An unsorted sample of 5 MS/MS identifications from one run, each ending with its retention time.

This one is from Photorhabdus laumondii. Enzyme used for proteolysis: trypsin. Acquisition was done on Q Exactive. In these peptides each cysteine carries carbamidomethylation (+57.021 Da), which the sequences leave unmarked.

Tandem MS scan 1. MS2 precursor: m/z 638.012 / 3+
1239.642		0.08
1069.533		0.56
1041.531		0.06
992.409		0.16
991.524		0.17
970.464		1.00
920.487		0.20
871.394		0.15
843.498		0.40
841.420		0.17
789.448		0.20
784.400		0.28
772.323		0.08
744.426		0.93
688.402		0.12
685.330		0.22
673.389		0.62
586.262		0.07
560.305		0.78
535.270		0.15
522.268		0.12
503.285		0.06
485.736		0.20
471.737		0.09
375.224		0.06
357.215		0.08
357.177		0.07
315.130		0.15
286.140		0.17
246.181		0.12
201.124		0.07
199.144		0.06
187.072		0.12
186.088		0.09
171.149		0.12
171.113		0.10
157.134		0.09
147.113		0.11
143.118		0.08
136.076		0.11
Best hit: VVGHEYVGEVVAIGQEVK
Confidence: 99%
Annotation: 136.076 is imm Y; 143.118 is internal VA-CO; 147.113 is y1; 171.113 is internal VA; 171.149 is a2; 186.088 is internal GQ; 187.072 is internal GE; 199.144 is b2; 246.181 is y2; 286.140 is internal VGE; 315.130 is internal GQE; 357.177 is internal QEV; 357.215 is y3-H2O; 375.224 is y3; 485.736 is b9²⁺; 503.285 is y4; 522.268 is b5; 535.270 is b10²⁺; 560.305 is y5; 673.389 is y6; 685.330 is b6; 744.426 is y7; 784.400 is b7; 841.420 is b8; 843.498 is y8; 970.464 is b9; 1041.531 is a10; 1069.533 is b10; 1239.642 is b12
Recorded at 45.1 min

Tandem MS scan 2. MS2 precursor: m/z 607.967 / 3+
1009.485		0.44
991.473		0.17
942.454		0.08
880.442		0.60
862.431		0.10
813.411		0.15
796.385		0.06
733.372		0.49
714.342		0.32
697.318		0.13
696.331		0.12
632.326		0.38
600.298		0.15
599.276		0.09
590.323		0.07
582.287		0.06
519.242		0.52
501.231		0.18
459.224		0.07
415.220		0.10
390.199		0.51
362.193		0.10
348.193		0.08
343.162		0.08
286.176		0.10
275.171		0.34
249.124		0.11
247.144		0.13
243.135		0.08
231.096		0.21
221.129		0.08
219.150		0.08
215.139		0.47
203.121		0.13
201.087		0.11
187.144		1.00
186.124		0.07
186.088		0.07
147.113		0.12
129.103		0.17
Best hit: TLAEGQNVEFTIEN(deam)GAK
Confidence: 99%
Annotation: 129.103 is y1-H2O; 147.113 is y1; 186.088 is internal GQ; 187.144 is a2; 201.087 is internal AE; 215.139 is b2; 221.129 is internal FT-CO; 243.135 is internal IE; 249.124 is internal FT; 275.171 is y3; 286.176 is b3; 343.162 is internal NVE; 390.199 is y4; 415.220 is b4; 501.231 is y5-H2O; 519.242 is y5; 582.287 is b6-H2O; 600.298 is b6; 632.326 is y6; 696.331 is b7-H2O; 697.318 is b7-NH3; 714.342 is b7; 733.372 is y7; 796.385 is b8-NH3; 813.411 is b8; 862.431 is y8-H2O; 880.442 is y8; 942.454 is b9; 991.473 is y9-H2O; 1009.485 is y9
Recorded at 39.1 min

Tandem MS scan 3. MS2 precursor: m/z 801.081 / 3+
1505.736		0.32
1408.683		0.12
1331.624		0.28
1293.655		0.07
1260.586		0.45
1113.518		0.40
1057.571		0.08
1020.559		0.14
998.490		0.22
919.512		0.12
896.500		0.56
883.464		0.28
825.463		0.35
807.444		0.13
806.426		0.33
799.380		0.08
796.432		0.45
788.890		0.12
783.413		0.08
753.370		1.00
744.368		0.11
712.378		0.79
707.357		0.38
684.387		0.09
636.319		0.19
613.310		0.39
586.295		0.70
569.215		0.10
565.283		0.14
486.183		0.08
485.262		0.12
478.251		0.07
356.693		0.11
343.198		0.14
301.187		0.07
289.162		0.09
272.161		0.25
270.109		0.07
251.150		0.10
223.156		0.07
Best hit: HIYAQVIAPN(deam)GSETLVAASTTEK
Confidence: 98%
Annotation: 223.156 is a2; 251.150 is b2; 270.109 is internal PN(deam)G; 356.693 is b6²⁺; 478.251 is y4; 486.183 is internal PN(deam)GSE; 565.283 is y5; 613.310 is b5; 636.319 is y6; 684.387 is a6; 707.357 is y7; 712.378 is b6; 744.368 is y15-H2O²⁺; 753.370 is y15²⁺; 788.890 is y16²⁺; 806.426 is y8; 807.444 is b7-H2O; 825.463 is b7; 883.464 is b17²⁺; 896.500 is b8; 919.512 is y9; 1020.559 is y10; 1293.655 is y13; 1408.683 is y14; 1505.736 is y15
Recorded at 42.4 min

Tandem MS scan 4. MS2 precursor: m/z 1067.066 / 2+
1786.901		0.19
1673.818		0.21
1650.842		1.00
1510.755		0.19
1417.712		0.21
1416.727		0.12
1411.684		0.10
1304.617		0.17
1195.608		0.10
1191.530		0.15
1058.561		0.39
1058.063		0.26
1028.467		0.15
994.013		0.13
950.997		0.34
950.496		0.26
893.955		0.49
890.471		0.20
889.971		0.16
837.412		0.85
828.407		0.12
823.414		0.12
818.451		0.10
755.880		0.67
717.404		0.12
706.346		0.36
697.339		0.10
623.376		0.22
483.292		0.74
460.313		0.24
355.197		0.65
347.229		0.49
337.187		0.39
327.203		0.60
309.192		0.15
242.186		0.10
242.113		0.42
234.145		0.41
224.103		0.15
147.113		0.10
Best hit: PGSIKPHTTFESEVYILSK
Confidence: 99%
Annotation: 147.113 is y1; 224.103 is b3-H2O; 234.145 is y2; 242.113 is b3; 242.186 is internal IK; 327.203 is a4; 337.187 is b4-H2O; 347.229 is y3; 355.197 is b4; 460.313 is y4; 483.292 is b5; 623.376 is y5; 697.339 is b13-H2O²⁺; 706.346 is b13²⁺; 717.404 is b7; 755.880 is b14²⁺; 818.451 is b8; 828.407 is b15-H2O²⁺; 837.412 is b15²⁺; 889.971 is y15²⁺; 890.471 is y15²⁺ iso1; 893.955 is b16²⁺; 950.496 is b17²⁺; 950.997 is b17²⁺ iso1; 994.013 is b18²⁺; 1058.063 is prec-H2O²⁺; 1058.561 is prec-NH3²⁺; 1195.608 is b11; 1411.684 is b13; 1416.727 is y12; 1510.755 is b14; 1650.842 is y14; 1673.818 is b15; 1786.901 is b16
Recorded at 40.1 min

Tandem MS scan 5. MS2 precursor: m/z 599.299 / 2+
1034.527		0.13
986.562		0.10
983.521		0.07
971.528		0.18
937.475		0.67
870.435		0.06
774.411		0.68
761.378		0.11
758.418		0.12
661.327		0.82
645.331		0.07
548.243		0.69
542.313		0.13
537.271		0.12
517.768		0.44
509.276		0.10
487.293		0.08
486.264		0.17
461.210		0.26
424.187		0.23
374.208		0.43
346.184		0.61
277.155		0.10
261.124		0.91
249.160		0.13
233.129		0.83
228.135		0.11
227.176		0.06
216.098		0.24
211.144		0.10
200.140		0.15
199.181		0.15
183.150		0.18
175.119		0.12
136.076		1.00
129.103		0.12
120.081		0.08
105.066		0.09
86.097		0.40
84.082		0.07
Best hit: YPYLLSN(deam)GNR
Confidence: 98%
Annotation: 86.097 is imm L/I; 136.076 is imm Y; 175.119 is y1; 199.181 is internal LL-CO; 227.176 is internal LL; 233.129 is a2; 249.160 is internal YL-CO; 261.124 is b2; 277.155 is internal YL; 346.184 is y3; 374.208 is internal PYL; 424.187 is b3; 461.210 is y4; 487.293 is internal PYLL; 509.276 is a4; 517.768 is y9²⁺; 537.271 is b4; 548.243 is y5; 661.327 is y6; 774.411 is y7; 937.475 is y8; 1034.527 is y9
Recorded at 36.1 min